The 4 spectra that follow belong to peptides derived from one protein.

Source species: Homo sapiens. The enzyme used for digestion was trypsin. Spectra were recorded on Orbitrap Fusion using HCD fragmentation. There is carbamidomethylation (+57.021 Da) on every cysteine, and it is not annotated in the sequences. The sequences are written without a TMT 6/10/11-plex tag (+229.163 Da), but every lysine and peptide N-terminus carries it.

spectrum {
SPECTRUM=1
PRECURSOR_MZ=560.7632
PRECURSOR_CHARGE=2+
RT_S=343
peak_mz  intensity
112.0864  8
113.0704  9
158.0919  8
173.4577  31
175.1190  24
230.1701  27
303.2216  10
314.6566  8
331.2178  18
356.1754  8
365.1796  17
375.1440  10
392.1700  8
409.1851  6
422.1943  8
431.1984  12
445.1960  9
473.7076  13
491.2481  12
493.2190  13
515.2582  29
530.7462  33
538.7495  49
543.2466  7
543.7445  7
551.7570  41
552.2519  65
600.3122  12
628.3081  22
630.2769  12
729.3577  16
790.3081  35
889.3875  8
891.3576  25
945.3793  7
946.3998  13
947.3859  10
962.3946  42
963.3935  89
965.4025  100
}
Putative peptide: TCHTCGR [high, 99%]
Interpreted peaks: 112.09: immonium R-NH3, 158.09: y1-NH3, 175.12: y1, 230.17: intact tag, 303.22: a1, 331.22: b1, 356.18: b4-H2O²⁺, 365.18: b4²⁺, 375.14: y3-NH3, 392.17: y3, 445.20: b5²⁺, 473.71: b6²⁺, 491.25: b2, 493.22: y4, 551.76: precursor-H2O²⁺, 552.25: precursor-NH3²⁺, 600.31: a3, 628.31: b3, 630.28: y5, 729.36: b4, 790.31: y6, 889.39: b5, 946.40: b6

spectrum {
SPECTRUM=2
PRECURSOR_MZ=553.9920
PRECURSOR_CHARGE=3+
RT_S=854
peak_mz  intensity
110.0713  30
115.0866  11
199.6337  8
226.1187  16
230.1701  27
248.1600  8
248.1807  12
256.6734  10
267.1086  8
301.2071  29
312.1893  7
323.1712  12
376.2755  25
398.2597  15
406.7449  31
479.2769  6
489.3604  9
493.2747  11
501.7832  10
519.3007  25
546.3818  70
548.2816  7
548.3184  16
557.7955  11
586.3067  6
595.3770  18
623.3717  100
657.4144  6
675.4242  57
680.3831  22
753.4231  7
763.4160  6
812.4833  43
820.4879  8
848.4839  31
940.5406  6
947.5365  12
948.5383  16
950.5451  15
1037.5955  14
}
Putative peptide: APPQPQHEGLK [high, 99%]
Interpreted peaks: 110.07: immonium H, 226.12: internal PQ, 230.17: intact tag, 267.11: internal HE, 301.21: b1, 323.17: internal PPQ, 376.28: y1, 398.26: b2, 406.74: y5²⁺, 489.36: y2, 493.27: b7²⁺, 519.30: y7²⁺, 546.38: y3, 548.28: internal PPQPQ, 548.32: precursor-NH3³⁺, 557.80: b8²⁺, 586.31: b9²⁺, 595.38: a4, 623.37: b4, 657.41: y4-H2O, 675.42: y4, 680.38: y10²⁺, 812.48: y5, 820.49: a6, 848.48: b6, 940.54: y6, 1037.60: y7

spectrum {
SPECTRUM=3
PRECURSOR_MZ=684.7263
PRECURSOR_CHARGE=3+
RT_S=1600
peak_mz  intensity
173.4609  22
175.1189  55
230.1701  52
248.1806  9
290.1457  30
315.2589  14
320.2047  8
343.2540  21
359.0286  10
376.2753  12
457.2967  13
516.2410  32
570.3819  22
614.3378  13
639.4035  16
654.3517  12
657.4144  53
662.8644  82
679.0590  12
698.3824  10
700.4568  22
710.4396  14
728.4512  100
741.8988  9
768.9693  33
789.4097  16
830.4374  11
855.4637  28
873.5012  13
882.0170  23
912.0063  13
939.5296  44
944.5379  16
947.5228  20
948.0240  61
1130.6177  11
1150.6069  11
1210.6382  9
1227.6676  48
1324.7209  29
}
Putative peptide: LGGLSAPPWAKPEDR [high, 99%]
Interpreted peaks: 175.12: y1, 230.17: intact tag, 290.15: y2, 315.26: a1, 343.25: b1, 457.30: b3, 516.24: y4, 570.38: b4, 614.34: y8²⁺, 639.40: b5-H2O, 654.35: y9-NH3²⁺, 657.41: b5, 662.86: y9²⁺, 698.38: y10²⁺, 700.46: a6, 710.44: b6-H2O, 728.45: b6, 741.90: y11²⁺, 768.97: b11²⁺, 855.46: y14²⁺, 873.50: y5, 882.02: b13²⁺, 939.53: b14²⁺, 944.54: y6, 1130.62: y7, 1210.64: y8-NH3, 1227.67: y8, 1324.72: y9

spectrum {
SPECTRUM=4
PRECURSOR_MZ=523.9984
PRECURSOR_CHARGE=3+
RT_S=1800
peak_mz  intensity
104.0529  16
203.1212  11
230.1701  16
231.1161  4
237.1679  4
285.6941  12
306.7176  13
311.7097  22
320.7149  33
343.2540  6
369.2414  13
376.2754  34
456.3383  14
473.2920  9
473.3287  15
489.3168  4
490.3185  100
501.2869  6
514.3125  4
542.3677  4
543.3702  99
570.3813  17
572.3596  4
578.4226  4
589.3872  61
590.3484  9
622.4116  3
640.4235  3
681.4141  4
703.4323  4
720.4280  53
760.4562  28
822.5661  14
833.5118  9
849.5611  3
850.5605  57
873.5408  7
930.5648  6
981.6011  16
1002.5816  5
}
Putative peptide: LLSPPIMVNK [high, 99%]
Interpreted peaks: 104.05: immonium M, 203.12: internal MV-CO, 230.17: intact tag, 231.12: internal MV, 343.25: b1, 376.28: y1, 456.34: b2, 473.29: y2-NH3, 490.32: y2, 514.31: y7²⁺, 543.37: b3, 572.36: y3-NH3, 589.39: y3, 622.41: b4-H2O, 640.42: b4, 720.43: y4, 822.57: a6, 833.51: y5, 850.56: b6, 930.56: y6, 981.60: b7

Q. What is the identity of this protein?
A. IQ domain-containing protein N (IQCN, Q9H0B3).

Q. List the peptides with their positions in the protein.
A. APPQPQHEGLK (50-60), LLSPPIMVNK (181-190), LGGLSAPPWAKPEDR (788-802), TCHTCGR (1068-1074).

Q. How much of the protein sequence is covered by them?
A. They account for 43 of the protein's 1180 residues (4%).